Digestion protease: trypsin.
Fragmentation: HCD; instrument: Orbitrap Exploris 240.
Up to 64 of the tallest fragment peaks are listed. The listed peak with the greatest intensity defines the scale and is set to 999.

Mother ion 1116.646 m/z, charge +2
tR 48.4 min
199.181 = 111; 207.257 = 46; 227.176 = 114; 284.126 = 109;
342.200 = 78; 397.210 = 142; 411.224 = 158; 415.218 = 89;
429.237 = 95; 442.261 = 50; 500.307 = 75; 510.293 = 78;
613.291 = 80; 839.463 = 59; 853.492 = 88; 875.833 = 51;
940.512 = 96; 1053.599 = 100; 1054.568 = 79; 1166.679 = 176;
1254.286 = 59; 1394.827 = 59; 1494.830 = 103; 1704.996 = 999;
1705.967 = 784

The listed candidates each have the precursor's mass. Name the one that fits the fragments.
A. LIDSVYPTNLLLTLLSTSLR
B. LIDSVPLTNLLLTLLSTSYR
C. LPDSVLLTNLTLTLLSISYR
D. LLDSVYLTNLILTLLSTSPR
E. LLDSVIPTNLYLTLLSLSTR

Answer B: LIDSVPLTNLLLTLLSTSYR. Totals of matched b and y ions: 4 for A, 9 for B, 2 for C, 4 for D and 6 for E.

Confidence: 99%
Fragment assignments: 199.181 = a2, 227.176 = b2, 342.200 = b3, 411.224 = b4-H2O, 415.218 = internal IDSV, 429.237 = b4, 510.293 = b5-H2O, 613.291 = y5, 839.463 = y7, 940.512 = y8, 1053.599 = y9, 1166.679 = y10, 1704.996 = y15